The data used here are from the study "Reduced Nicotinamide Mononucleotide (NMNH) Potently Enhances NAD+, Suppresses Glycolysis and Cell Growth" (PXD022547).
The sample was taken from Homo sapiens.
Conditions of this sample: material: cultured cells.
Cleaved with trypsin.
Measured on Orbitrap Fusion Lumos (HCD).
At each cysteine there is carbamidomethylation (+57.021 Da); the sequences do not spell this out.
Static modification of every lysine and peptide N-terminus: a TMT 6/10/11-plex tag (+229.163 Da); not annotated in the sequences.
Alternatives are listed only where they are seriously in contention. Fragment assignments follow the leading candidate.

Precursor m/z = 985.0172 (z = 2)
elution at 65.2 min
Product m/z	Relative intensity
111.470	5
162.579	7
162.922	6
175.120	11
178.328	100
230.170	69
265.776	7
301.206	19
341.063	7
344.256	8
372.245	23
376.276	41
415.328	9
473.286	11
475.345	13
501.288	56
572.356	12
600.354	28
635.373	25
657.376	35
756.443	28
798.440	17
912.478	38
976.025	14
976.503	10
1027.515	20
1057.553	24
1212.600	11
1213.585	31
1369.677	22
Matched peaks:
ion	m/z
tag ion	230.17
b3	501.29
y1	376.28
y5	912.48
b5	657.38
y7	1213.59
b6	756.44
b4	600.35
y3	635.37
b8	1057.55
b2	372.25
y9	1369.68
y6	1027.52
b1	301.21
y4	798.44
y2	475.35
a4	572.36
a3	473.29
parent-NH3 2+	976.50
Possible peptides:
  AAEVGVWDNYCVK 0.99
Calculated monoisotopic mass: 1968.0181 Da
Explained intensity: 74%
Peptide ends: one end was not made by the enzyme